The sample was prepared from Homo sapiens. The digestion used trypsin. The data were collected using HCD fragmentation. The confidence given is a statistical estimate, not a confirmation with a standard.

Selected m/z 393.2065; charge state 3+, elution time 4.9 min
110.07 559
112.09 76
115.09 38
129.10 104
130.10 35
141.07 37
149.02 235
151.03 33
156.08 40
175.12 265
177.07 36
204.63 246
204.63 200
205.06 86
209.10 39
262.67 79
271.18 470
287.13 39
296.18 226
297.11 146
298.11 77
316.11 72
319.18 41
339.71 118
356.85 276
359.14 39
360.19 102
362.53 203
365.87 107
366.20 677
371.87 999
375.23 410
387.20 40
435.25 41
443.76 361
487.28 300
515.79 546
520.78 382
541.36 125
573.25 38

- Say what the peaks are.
  175.12: y1 +R
541.36: y4 +PLR
271.18: y4++
339.71: y5++ +H
375.23: y6++ +A
443.76: y7++ +H
296.18: y7+++
487.28: y8++ +S
515.79: y9++ +G
205.06: b2 +M(ox)G
262.67: y4-NH3++
435.25: y7-NH3++
141.07: b2-CH4SO
573.25: b6-CH4SO
177.07: a2
371.87: parent-CH4SO+++
387.20: parent-H2O+++
209.10: internal HA
110.07: H immonium
112.09: R-NH3 immonium

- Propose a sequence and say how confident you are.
  M(ox)GSHAHPLRR (99%)